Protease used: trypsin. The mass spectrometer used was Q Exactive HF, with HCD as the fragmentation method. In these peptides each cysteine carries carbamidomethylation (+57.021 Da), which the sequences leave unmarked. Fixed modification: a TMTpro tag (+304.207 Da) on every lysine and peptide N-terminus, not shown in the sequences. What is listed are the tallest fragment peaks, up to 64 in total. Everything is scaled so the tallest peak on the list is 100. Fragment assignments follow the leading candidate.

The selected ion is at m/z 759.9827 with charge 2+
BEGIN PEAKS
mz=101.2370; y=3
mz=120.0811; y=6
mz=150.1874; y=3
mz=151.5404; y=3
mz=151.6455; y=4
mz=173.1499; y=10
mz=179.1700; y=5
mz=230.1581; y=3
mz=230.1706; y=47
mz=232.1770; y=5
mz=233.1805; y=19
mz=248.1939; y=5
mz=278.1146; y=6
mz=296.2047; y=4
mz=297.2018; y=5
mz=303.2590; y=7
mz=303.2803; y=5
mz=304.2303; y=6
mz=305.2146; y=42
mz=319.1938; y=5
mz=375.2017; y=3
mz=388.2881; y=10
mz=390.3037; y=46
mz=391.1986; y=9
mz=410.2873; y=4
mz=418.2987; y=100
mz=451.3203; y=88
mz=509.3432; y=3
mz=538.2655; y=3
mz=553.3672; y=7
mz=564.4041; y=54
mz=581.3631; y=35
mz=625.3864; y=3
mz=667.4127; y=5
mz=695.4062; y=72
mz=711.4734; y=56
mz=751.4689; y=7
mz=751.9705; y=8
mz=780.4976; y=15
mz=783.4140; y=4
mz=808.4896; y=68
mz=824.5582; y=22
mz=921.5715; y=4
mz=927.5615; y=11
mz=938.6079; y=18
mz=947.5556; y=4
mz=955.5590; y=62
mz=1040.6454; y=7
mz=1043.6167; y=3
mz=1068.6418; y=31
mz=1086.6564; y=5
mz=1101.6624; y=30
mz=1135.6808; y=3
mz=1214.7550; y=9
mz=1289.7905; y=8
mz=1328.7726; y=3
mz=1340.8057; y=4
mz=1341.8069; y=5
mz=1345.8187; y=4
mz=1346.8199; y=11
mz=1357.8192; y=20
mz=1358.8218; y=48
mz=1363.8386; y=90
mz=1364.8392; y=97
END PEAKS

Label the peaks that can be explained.
y1 (451.3203) | y2 (564.4041) | y3 (711.4734) | y4 (824.5582) | y5 (938.6079) | y6 (1101.6624) | b1 (418.2987) | b2 (581.3631) | b3 (695.4062) | b4 (808.4896) | b5 (955.5590) | b6 (1068.6418) | y5-NH3 (921.5715) | a1 (390.3037) | a2 (553.3672) | a3 (667.4127) | a4 (780.4976) | a5 (927.5615) | a6 (1040.6454) | precursor-NH3^2 (751.4689) | internal YN (278.1146) | internal NLF (375.2017) | internal YNL (391.1986) | internal YNLF (538.2655) | immonium F (120.0811) | cleaved tag (305.2146) | precursor-NH3^2 isotope (751.9705)

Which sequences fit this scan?
LYNLFLK
Certainty: confident, 99%

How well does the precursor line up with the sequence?
By calculation the m/z is 759.9806, which means an error of +2.7 ppm.